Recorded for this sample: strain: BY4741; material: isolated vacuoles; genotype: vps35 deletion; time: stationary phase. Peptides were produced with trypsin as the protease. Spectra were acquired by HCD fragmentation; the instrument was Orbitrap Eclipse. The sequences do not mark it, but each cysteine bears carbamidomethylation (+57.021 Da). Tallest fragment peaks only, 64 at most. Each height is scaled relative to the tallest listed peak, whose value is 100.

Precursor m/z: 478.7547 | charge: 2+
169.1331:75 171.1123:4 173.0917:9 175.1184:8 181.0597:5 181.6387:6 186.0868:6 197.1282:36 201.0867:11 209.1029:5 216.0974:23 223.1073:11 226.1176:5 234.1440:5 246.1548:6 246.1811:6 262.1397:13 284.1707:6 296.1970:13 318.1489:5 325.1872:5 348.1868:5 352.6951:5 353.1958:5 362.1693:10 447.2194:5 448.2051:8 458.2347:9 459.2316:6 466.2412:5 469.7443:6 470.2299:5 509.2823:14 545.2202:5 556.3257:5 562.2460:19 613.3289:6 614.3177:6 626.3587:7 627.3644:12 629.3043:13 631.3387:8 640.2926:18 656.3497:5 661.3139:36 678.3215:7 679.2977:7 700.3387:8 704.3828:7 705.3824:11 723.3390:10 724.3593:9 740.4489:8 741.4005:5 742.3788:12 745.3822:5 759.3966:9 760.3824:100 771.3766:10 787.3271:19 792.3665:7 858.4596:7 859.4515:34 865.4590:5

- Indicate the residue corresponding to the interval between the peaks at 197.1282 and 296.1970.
  With a residue mass of 99.0684, valine (V) matches the gap of 99.0688.

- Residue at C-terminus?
  It is lysine (K).

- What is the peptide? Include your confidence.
  PVVVNGEDK, 0.99

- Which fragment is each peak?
  169.1331	a2
197.1282	b2
262.1397	y2
296.1970	b3
448.2051	y4
545.2202	y5-NH3
562.2460	y5
661.3139	y6
742.3788	y7-H2O
760.3824	y7
859.4515	y8

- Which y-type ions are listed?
  y2, y4, y5, y6, y7 and y8.

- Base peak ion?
  The annotation at m/z 760.3824 is y7, which stands for the last 7 residues (VVNGEDK), charge 1+.